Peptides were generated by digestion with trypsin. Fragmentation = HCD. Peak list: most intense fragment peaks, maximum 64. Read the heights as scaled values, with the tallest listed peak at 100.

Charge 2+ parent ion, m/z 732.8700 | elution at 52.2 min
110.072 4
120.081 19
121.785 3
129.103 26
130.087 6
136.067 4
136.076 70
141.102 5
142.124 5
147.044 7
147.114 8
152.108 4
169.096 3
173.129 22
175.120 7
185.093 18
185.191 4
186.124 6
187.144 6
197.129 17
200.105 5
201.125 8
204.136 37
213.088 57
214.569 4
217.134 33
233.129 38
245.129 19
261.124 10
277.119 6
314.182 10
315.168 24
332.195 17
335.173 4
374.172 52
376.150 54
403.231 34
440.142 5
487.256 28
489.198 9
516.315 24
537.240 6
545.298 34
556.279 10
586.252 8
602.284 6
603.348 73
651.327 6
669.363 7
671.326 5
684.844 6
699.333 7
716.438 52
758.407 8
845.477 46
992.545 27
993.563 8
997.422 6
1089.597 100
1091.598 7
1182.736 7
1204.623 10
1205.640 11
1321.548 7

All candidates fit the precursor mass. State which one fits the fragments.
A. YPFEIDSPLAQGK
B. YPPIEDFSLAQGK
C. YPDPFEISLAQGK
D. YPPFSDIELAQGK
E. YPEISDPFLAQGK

Selected: C, YPDPFEISLAQGK. Compare the matched b and y ions: 8 for A, 8 for B, 14 for C, 7 for D and 7 for E.

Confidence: 0.90
Peak identities: 120.081 (immonium F) | 129.103 (y1-H2O) | 130.087 (y1-NH3) | 136.076 (immonium Y) | 147.114 (y1) | 173.129 (int(IS-CO)) | 185.093 (int(PD-CO)) | 186.124 (y2-H2O) | 200.105 (int(AQ)) | 201.125 (int(IS)) | 204.136 (y2) | 213.088 (int(PD)) | 217.134 (int(PF-CO)) | 233.129 (a2) | 245.129 (int(PF)) | 261.124 (b2) | 277.119 (int(FE)) | 314.182 (y3-H2O) | 315.168 (y3-NH3) | 332.195 (y3) | 374.172 (int(PFE)) | 376.150 (b3) | 403.231 (y4) | 487.256 (int(PFEI)) | 489.198 (int(DPFE)) | 516.315 (y5) | 545.298 (y10²⁺) | 586.252 (int(PDPFE)) | 603.348 (y6) | 699.333 (int(PDPFEI)) | 716.438 (y7) | 845.477 (y8) | 992.545 (y9) | 1089.597 (y10) | 1204.623 (y11)